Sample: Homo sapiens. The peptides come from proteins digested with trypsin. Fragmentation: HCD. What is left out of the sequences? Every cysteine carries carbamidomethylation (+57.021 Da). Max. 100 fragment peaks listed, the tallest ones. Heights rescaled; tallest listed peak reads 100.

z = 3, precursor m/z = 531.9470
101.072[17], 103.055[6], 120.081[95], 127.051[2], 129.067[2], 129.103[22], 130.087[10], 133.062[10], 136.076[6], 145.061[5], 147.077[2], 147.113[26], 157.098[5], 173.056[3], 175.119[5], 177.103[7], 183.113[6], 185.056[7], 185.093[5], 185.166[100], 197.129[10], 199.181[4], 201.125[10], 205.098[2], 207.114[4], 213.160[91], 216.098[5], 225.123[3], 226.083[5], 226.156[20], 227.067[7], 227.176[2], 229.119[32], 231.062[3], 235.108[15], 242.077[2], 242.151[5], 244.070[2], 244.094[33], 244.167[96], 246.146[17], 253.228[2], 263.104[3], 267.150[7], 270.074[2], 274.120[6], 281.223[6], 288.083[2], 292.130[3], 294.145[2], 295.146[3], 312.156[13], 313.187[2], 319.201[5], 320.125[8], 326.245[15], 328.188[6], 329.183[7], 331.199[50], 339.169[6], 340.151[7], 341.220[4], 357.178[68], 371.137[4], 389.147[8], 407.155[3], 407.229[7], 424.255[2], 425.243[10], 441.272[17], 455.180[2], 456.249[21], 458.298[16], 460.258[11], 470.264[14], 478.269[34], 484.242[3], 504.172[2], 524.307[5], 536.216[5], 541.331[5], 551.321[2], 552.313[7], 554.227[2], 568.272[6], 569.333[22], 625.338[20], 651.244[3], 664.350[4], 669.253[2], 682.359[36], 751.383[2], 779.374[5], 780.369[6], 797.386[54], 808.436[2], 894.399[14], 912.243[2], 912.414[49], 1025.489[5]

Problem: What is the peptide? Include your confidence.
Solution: LVIDQIDN[Deamidated]GFFSPK
Match confidence: 99%

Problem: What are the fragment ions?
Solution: 185.166 is a2, 244.167 is y2, 120.081 is Imm-F, 213.160 is b2, 357.178 is internal IDQ, 797.386 is y7, 331.199 is y3, 912.414 is y8, 682.359 is y6, 478.269 is y4, 244.094 is internal DQ, 229.119 is internal ID, 147.113 is y1, 129.103 is y1-H2O, 569.333 is b5, 456.249 is internal VIDQ, 625.338 is y5, 226.156 is y2-H2O, 101.072 is Imm-Q, 441.272 is b4, 235.108 is internal FS, 326.245 is b3, 894.399 is y8-H2O, 470.264 is internal IDQI, 460.258 is y4-H2O, 201.125 is internal ID-CO, 130.087 is y1-NH3, 320.125 is internal N[Deamidated]GF, 177.103 is internal GF-CO, 267.150 is internal FF-CO, 568.272 is y10-H2O++, 328.188 is internal VID, 242.151 is internal QI, 779.374 is y7-H2O, 1025.489 is y9, 185.093 is internal SP, 145.061 is internal N[Deamidated]G-CO, 157.098 is y3-H2O++, 216.098 is internal DQ-CO, 207.114 is internal FS-CO, 664.350 is y6-H2O, 173.056 is internal N[Deamidated]G, 295.146 is internal FF, 231.062 is internal DN[Deamidated], 288.083 is internal DN[Deamidated]G, 313.187 is y3-H2O, 551.321 is b5-H2O, 205.098 is internal GF

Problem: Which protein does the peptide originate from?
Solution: Glycogen phosphorylase, liver form (PYGL, P06737), residues 741 to 754.